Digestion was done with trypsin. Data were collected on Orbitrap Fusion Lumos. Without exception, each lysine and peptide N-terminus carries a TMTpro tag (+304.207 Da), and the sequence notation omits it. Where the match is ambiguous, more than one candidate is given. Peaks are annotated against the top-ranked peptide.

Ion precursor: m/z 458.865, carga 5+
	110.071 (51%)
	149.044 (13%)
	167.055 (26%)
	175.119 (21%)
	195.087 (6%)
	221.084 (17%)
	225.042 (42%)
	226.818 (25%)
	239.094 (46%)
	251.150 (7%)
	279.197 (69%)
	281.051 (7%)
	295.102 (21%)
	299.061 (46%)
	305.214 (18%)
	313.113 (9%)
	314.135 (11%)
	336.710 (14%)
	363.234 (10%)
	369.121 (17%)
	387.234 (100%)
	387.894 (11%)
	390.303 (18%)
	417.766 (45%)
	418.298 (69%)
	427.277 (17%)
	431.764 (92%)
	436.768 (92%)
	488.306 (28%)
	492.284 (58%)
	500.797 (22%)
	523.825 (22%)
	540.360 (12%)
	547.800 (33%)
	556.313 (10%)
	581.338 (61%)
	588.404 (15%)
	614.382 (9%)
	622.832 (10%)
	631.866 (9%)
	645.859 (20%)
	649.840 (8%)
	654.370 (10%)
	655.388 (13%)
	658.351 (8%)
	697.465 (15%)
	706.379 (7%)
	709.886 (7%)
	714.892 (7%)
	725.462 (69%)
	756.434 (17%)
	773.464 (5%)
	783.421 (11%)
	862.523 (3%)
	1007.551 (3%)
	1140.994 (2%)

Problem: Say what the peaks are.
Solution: 175.119: y1; 279.197: y4++; 336.710: y5++; 773.464: y6; 387.234: y6++; 436.768: y7++; 500.797: y8++; 622.832: y10++; 658.351: y11++; 714.892: y12++; 783.421: y13++; 418.298: b1; 588.404: b3; 725.462: b4; 363.234: b4++; 862.523: b5; 431.764: b5++; 488.306: b6++; 523.825: b7++; 581.338: b8++; 387.894: b8+++; 645.859: b9++; 709.886: b10++; 427.277: y3-NH3; 540.360: y4-NH3; 655.388: y5-NH3; 756.434: y6-NH3; 492.284: y8-NH3++; 556.313: y9-H2O++; 649.840: y11-NH3++; 706.379: y12-NH3++; 390.303: a1; 697.465: a4; 195.087: int(GH); 251.150: int(HI); 110.071: imm. H; 305.214: whole tag

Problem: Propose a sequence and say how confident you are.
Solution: LIGHHIADEQVTDILRR
Confidence: 99%

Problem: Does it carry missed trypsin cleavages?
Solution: It contains 1, located after R16.

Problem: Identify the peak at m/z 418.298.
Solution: mz=418.298; ion=b1; description=the first residue (L), charge 1+

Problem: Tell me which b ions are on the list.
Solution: b1, b3, b4, b5, b6, b7, b8, b9 and b10.